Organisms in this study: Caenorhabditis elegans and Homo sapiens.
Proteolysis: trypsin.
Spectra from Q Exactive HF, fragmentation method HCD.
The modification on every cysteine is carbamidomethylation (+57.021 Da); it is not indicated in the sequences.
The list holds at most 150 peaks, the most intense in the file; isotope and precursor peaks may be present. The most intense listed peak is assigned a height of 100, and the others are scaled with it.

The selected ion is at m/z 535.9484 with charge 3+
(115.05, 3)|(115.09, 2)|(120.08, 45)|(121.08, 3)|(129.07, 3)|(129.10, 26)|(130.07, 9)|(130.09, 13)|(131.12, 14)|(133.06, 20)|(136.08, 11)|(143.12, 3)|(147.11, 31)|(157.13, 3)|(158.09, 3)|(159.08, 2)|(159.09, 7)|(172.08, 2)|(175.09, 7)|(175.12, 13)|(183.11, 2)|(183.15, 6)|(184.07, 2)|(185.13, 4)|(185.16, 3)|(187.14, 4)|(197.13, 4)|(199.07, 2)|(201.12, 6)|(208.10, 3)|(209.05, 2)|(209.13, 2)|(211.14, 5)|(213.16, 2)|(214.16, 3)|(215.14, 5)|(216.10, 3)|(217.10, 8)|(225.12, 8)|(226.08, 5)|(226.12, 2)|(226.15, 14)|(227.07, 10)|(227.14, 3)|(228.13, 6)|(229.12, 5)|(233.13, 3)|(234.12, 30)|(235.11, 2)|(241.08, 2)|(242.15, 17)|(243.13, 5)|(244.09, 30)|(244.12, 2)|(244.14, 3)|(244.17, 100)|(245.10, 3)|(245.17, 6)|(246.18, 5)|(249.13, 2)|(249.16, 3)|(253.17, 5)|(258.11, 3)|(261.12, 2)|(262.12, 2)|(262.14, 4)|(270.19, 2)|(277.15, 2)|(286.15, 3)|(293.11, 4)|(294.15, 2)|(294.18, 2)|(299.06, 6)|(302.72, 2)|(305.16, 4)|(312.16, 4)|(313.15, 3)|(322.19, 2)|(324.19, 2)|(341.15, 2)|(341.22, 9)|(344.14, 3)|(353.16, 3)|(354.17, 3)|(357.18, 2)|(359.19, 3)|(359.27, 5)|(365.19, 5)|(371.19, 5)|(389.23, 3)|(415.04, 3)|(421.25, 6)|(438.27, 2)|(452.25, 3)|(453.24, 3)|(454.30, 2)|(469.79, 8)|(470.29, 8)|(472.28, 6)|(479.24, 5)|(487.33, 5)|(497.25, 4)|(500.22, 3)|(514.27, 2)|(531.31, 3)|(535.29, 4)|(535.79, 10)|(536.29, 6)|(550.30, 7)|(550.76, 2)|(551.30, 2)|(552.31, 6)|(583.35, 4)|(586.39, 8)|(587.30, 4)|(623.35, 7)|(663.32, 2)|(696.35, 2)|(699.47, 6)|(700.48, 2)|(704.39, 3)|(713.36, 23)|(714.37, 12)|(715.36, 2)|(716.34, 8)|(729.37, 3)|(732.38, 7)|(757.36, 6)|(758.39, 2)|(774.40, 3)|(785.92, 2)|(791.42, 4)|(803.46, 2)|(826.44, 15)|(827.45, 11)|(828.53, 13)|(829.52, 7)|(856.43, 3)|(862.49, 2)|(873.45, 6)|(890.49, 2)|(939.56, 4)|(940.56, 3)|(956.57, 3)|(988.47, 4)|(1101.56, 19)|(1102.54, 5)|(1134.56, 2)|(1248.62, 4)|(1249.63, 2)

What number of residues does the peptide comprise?
The peptide has 13 residues.

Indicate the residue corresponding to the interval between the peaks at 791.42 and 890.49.
For a gap of 99.07, the match is valine (V), with residue mass 99.07.

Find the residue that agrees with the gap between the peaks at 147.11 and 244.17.
Gap: 97.06 | Match: proline (P) | Residue mass: 97.05

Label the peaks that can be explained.
120.08 -> F immonium | 121.08 -> F immonium iso1 | 129.10 -> y1-H2O | 130.09 -> y1-NH3 | 136.08 -> Y immonium | 147.11 -> y1 | 226.15 -> y2-H2O | 227.14 -> y2-NH3 | 234.12 -> a2 | 244.17 -> y2 | 245.17 -> y2 iso1 | 262.12 -> b2 | 344.14 -> internal-VED | 359.19 -> y3 | 472.28 -> y4 | 514.27 -> b4-NH3 | 531.31 -> b4 | 587.30 -> y5 | 716.34 -> y6 | 774.40 -> b6-NH3 | 791.42 -> b6 | 862.49 -> a7 | 890.49 -> b7 | 1134.56 -> b9

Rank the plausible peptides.
NFIRPYVEDIDPK
Match probability: 98%
Likely interfering peptide: IQEIVQLVK (2+, m/z 535.34): 242.15 -> b2 | 246.18 -> y2 | 359.27 -> y3 | 371.19 -> b3 | 487.33 -> y4 | 583.35 -> b5 | 586.39 -> y5 | 699.47 -> y6